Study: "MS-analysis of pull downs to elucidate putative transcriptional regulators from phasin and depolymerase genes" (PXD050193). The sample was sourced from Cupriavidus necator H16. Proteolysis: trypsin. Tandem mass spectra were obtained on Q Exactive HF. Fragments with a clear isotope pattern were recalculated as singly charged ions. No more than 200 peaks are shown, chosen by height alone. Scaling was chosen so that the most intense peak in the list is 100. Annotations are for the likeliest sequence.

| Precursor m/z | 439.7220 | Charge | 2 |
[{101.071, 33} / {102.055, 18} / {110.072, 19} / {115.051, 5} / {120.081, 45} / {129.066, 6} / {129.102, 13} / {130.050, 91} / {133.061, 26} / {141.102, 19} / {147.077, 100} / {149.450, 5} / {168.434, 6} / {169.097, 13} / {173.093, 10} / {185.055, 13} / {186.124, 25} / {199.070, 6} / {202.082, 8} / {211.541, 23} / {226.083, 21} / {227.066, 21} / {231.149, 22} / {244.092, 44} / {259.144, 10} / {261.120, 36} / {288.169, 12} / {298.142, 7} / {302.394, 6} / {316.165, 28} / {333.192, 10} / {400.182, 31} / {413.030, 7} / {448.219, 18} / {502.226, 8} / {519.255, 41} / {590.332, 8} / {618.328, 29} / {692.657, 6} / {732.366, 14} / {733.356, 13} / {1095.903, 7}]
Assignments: 147.077 y1 +Q, 261.120 y2 +N, 333.192 b2 +(+57.02)-FK, 448.219 b3 +D, 519.255 b4 +A, 618.328 b5 +V, 732.366 b6 +N, 129.066 y1-H2O, 130.050 y1-NH3, 244.092 y2-NH3, 316.165 b2-NH3, 502.226 b4-NH3, 590.332 a5, 400.182 int DAVN, 101.071 imm Q, 120.081 imm F
Candidates, best first:
#1 (+57.02)-FKDAVNQ | tentative, 60%
#2 FK(+57.02)DAVNQ | speculative, 15%